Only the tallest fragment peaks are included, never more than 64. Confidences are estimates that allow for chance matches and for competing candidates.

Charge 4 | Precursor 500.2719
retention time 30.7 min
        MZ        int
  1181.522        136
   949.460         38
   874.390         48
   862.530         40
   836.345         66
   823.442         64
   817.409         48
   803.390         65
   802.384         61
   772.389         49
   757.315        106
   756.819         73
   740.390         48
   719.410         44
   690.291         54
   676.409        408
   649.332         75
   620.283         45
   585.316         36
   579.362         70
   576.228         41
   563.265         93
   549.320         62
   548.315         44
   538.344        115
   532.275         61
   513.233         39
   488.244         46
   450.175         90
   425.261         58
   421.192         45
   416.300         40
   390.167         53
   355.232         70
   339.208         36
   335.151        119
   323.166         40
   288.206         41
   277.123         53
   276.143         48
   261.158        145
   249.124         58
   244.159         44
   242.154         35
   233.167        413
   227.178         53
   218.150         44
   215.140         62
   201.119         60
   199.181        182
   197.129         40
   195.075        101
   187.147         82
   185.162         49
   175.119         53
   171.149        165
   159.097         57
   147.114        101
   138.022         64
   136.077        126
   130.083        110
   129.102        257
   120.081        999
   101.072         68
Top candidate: LFILDHHDALM[Oxidation]PYLRK, high
Mods: oxidation on M11
Error: +1.4 ppm
Intensity explained: 43%
Backbone bonds with an ion: 6 of 15
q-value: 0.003
Neutral mass: 1997.058 Da
Stretches of unproven order: L1-F2, I3-L10, L14-R15
Fragment annotation: [(147.114, "y1"), (416.300, "y3"), (579.362, "y4"), (676.409, "y5"), (823.442, "y6"), (261.158, "b2"), (129.102, "y1-H2O"), (233.167, "a2"), (120.081, "immonium F"), (136.077, "immonium Y")]

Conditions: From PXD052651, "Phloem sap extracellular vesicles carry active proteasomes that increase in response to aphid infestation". The sample material stems from Cucumis melo var. momordica. Experimental condition: material: phloem sap extracellular vesicles. Protein digestion was performed with trypsin. The peptides were measured on TripleTOF 5600.